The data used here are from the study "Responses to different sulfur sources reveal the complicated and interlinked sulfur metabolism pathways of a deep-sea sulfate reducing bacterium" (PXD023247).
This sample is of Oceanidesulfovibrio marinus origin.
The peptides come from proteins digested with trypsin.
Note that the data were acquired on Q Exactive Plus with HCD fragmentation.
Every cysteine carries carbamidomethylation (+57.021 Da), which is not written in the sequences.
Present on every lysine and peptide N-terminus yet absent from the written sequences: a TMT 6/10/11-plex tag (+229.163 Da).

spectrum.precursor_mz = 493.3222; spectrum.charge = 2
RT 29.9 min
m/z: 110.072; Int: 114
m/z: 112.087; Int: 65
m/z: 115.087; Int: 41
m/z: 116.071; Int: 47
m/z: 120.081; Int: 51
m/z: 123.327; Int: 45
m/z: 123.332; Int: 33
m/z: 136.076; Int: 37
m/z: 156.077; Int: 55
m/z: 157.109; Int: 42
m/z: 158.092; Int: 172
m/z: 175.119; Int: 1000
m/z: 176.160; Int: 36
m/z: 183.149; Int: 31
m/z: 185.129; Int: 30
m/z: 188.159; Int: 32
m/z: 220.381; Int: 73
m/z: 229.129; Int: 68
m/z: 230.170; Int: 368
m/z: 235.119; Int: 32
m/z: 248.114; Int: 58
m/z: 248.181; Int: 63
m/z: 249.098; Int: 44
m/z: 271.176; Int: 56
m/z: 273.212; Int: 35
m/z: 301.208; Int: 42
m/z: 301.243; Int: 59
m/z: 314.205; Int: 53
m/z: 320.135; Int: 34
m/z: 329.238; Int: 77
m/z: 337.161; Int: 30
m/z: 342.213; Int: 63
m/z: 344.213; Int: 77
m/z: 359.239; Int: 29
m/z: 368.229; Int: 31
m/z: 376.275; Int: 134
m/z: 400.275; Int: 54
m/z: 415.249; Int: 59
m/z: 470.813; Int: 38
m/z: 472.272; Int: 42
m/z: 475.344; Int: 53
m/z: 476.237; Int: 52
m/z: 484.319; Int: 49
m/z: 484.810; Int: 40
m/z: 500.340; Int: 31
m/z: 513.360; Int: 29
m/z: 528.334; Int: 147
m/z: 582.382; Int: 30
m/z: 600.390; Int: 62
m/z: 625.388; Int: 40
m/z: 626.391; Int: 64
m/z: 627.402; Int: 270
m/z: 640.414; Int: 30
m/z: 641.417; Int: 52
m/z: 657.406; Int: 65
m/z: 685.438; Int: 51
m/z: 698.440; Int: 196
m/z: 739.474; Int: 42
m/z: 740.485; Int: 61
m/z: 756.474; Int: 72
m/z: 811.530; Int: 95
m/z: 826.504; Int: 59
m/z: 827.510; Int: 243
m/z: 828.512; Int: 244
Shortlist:
1. ANLVALR [probable, 95%]
Molecular formula: C41[13C]4H81N12[15N]O11; Precursor mass error: +1.6 ppm; Matched intensity: 51%; Cleavages seen: 6 of 6; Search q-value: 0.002
Ion assignments: immonium R-NH3 = 112.087; y1-H2O = 157.109; y1-NH3 = 158.092; y1 = 175.119; int. AL = 185.129; tag ion = 230.170; y2-NH3 = 271.176; a1 = 273.212; b1 = 301.208; y3-NH3 = 342.213; y3 = 359.239; b2 = 415.249; parent-H2O++ = 484.319; parent-NH3++ = 484.810; a3 = 500.340; b3 = 528.334; b4 = 627.402; y6 = 685.438; b5 = 698.440; b6 = 811.530